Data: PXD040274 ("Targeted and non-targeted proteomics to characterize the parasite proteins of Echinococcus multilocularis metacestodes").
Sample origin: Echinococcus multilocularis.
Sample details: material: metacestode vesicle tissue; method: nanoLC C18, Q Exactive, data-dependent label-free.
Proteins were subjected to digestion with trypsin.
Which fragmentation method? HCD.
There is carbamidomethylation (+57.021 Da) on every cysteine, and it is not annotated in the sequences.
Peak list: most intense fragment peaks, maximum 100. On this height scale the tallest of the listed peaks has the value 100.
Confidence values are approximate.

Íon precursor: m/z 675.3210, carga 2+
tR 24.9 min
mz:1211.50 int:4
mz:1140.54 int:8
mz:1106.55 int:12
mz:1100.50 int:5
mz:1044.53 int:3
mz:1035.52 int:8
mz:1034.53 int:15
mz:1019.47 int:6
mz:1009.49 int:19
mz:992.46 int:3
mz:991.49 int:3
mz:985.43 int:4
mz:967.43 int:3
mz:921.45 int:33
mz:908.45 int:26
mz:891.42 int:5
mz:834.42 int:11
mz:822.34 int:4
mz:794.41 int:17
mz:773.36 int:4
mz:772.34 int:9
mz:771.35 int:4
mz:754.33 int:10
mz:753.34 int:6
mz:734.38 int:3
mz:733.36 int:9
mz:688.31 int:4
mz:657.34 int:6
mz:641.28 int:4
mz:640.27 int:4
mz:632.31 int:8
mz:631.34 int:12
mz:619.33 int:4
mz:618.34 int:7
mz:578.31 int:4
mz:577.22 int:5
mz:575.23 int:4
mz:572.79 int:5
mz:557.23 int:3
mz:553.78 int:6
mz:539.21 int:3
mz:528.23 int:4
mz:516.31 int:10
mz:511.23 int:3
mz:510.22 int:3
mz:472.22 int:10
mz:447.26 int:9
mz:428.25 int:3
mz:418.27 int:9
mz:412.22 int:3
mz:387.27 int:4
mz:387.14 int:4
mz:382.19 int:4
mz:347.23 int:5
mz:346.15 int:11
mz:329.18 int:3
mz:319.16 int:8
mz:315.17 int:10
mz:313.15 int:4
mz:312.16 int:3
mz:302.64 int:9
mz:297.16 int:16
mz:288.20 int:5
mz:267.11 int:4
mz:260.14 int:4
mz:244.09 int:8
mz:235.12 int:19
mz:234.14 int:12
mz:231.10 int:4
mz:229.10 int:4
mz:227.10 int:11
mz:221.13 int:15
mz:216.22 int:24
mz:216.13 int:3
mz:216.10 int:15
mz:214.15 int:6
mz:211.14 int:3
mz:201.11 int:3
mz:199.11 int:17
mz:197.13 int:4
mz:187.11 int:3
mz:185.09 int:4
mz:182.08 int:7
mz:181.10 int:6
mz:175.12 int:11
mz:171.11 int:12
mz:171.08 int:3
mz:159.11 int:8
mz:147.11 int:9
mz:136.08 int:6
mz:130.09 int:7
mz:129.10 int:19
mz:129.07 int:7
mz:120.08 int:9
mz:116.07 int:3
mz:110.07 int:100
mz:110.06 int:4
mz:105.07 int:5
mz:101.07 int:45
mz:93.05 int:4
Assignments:
a2	101.07
b2	129.07
imm. Y	136.08
y1	175.12
a3	216.10
b3	244.09
y2	288.20
int PTN	313.15
y3	387.27
y4	516.31
b6-NH3	539.21
y9++	553.78
y5	631.34
y6	794.41
y7-NH3	891.42
y7	908.45
y8-H2O	991.49
y8-NH3	992.46
y8	1009.49
y9	1106.55
Match: AGDPTNYDEVIR (confidence 0.99)
Modified residues: none | Formula: C57H88N16O22 | Explained intensity: 25% | Backbone bonds with an ion: 10 of 11 | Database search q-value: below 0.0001 | Source protein: Clathrin heavy chain (EmuJ_000122200, A0A087VZ25) | Position in protein: 1131-1142 | Species: Echinococcus multilocularis | Measured neutral mass: 1348.627 Da | Order taken from the database: A1-G2
Probable co-eluting peptide: VSQLSTDAEALSK/2 at m/z 674.85, with y1 147.11, b2 187.11, y2 234.14, b3 315.17, y3 347.23, y4 418.27, y6 618.34, y8 834.42, y9 921.45, y10 1034.53